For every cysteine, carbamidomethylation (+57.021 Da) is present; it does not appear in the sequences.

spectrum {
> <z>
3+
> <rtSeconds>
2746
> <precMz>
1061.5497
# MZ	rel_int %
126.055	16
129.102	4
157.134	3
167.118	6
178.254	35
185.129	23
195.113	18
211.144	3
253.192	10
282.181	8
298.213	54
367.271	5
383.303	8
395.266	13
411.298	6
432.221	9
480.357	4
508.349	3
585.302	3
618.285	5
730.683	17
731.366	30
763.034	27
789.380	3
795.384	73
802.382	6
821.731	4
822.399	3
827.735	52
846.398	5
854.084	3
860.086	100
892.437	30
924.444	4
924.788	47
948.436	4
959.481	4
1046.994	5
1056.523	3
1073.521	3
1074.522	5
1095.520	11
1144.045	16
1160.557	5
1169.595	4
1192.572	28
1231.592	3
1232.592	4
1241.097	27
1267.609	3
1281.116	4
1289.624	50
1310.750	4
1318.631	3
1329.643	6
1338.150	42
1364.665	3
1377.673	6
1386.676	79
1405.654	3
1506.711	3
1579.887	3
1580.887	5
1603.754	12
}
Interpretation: unknown
Neutral mass: 3181.627 Da

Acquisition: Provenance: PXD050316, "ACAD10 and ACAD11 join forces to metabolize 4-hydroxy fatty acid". In terms of species, the sample is from Homo sapiens. Sample details: material: cell lysate affinity pull-down; extract: anti-HA pull-down. The peptides result from digestion with Glu-C. Mass spectrometer Orbitrap Fusion Lumos, fragmentation HCD.